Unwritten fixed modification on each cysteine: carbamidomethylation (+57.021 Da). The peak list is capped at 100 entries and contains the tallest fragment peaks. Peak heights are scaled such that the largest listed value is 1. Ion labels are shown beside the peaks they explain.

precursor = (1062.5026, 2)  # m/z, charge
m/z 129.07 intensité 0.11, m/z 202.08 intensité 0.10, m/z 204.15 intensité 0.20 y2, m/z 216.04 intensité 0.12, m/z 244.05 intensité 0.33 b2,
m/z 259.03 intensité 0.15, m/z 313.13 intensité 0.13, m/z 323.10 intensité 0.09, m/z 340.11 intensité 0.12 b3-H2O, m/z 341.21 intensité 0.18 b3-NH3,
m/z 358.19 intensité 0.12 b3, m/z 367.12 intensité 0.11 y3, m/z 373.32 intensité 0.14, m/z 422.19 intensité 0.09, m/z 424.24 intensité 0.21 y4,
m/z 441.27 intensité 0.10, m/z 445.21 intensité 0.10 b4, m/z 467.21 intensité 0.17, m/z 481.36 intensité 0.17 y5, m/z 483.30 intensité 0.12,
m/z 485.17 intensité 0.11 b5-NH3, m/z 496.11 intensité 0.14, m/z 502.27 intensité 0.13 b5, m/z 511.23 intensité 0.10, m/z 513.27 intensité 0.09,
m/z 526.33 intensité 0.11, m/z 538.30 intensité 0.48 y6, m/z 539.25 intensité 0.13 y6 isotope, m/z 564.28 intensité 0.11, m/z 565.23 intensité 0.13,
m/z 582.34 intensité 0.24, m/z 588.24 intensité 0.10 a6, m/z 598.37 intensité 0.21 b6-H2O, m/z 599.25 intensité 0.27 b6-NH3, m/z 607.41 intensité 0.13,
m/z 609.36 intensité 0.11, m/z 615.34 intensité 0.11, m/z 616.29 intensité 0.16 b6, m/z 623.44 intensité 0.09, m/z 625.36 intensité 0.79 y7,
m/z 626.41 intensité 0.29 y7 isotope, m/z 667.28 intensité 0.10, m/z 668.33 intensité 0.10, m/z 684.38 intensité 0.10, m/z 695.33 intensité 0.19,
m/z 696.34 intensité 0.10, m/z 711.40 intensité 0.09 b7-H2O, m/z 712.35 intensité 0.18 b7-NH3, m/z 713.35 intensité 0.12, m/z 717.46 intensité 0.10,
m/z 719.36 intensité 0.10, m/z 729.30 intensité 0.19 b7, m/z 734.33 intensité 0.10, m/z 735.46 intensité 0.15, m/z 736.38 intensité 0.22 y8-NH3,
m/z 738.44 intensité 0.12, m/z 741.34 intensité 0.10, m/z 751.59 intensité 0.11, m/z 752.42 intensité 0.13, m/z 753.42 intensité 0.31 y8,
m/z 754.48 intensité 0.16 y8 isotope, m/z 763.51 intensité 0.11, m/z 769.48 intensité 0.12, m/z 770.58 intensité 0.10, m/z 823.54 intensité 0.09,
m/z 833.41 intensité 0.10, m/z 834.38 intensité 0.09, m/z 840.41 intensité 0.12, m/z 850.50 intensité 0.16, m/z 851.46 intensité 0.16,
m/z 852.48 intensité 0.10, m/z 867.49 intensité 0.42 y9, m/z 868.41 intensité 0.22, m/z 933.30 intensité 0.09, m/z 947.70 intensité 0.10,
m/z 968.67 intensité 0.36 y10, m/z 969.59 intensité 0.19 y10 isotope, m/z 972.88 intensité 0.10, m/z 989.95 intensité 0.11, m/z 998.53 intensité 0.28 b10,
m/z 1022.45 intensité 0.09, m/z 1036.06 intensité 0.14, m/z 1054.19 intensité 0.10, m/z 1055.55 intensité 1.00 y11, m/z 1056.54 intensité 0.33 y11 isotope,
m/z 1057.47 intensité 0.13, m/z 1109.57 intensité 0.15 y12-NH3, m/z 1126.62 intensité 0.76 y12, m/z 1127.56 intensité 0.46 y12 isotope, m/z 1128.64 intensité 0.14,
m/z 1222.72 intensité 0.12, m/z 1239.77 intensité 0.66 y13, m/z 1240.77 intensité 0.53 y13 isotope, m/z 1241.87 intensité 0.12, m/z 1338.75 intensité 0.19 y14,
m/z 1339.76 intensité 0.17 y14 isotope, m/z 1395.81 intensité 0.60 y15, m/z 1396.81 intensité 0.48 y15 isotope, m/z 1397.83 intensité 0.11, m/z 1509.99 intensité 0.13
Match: NENSGNLGVLASTNQSGGGYGK [very high]
Elemental formula: C86H138N28O35 | Calculated mass: 2122.9879 Da | Matched intensity: 62% | From protein: Uncharacterized protein (TGME49_230940, S8F2W9) | Position in protein: 1419-1440 | Measured neutral mass: 2122.991 Da

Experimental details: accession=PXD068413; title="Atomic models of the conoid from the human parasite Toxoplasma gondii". Sample: Toxoplasma gondii. The peptides result from digestion with trypsin. Spectrometer: Orbitrap Eclipse. Fragment m/z values are accurate only to about 0.5.